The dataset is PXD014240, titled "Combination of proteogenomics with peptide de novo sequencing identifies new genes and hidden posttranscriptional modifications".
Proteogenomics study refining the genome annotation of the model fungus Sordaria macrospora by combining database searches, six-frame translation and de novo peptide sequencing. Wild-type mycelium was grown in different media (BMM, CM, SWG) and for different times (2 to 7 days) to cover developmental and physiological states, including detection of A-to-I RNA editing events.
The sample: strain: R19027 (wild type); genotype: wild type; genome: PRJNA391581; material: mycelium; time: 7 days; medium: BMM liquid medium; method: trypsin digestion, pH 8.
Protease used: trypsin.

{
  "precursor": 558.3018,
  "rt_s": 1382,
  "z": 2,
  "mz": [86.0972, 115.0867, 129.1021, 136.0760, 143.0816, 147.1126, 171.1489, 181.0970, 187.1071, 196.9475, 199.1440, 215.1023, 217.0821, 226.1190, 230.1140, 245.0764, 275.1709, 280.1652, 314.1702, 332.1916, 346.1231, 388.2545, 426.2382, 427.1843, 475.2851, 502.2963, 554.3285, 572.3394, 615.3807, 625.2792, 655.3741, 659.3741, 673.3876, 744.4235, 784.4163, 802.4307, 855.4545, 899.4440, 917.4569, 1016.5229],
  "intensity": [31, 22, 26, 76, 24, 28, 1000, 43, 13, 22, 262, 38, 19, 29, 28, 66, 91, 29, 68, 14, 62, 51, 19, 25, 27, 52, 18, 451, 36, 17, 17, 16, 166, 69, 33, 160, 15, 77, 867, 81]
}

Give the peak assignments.
147.11 is y_1 +K; 275.17 is y_3 +GA; 388.25 is y_4 +L; 475.29 is y_5 +S; 572.34 is y_6 +P; 673.39 is y_7 +T; 802.43 is y_8 +E; 917.46 is y_9 +D; 1016.52 is y_10 +V; 199.14 is b_2 +VV; 314.17 is b_3 +D; 129.10 is y_1-H2O; 554.33 is y_6-H2O; 655.37 is y_7-H2O; 784.42 is y_8-H2O; 899.44 is y_9-H2O; 171.15 is a_2; 187.11 is int. VD-CO; 215.10 is int. VD; 217.08 is int. DE-CO; 245.08 is int. DE; 346.12 is int. DET; 86.10 is imm L/I

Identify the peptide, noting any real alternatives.
VVDETPSLGAK (confidence 99%)
Probably mixed in: AATQELGLNAK/2 at m/z 558.31, with 143.08 is b_2; 332.19 is y_3; 502.30 is y_5; 615.38 is y_6; 744.42 is y_7